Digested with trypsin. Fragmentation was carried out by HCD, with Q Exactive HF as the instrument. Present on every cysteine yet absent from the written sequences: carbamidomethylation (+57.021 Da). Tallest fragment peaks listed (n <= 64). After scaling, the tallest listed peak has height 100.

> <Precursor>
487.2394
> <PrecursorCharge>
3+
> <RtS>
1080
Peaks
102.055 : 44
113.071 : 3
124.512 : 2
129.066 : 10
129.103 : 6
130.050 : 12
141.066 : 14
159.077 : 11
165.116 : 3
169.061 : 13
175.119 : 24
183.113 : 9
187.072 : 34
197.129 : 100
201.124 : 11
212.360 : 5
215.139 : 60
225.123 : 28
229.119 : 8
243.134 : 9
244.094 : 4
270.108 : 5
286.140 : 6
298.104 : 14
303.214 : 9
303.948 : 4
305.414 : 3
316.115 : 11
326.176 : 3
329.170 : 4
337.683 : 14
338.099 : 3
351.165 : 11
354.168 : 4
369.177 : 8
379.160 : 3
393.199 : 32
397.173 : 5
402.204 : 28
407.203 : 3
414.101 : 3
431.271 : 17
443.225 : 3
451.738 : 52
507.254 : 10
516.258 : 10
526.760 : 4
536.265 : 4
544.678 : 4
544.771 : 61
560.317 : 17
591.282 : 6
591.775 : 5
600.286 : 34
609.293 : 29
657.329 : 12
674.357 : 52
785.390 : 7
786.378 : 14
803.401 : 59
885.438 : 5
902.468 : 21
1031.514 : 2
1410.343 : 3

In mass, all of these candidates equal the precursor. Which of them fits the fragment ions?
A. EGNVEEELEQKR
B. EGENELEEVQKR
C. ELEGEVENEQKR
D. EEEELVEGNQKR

C. b and y ions matched: 5 for A, 5 for B, 15 for C and 3 for D.

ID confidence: 99%
Peak annotations: {"y9++": 544.771, "a2": 215.139, "y6": 803.401, "y7++": 451.738, "y5": 674.357, "a1": 102.055, "internal EG": 187.072, "y10-H2O++": 600.286, "y6-H2O++": 393.199, "y10++": 609.293, "y6++": 402.204, "b2-H2O": 225.123, "y1": 175.119, "y7": 902.468, "y3": 431.271, "y4": 560.317, "internal EGE-H2O": 298.104, "y5++": 337.683, "y6-NH3": 786.378, "internal EG-H2O": 169.061, "y5-NH3": 657.329, "internal EGE": 316.115, "internal EG-CO": 159.077, "internal EV-CO": 201.124, "y8-H2O++": 507.254, "y8++": 516.258, "b2": 243.134, "y2": 303.214, "internal EV": 229.119, "y6-H2O": 785.390, "internal GEV": 286.140, "y7-NH3": 885.438, "b3-H2O": 354.168, "y5-NH3++": 329.170, "internal EN": 244.094, "y7-NH3++": 443.225, "y8": 1031.514}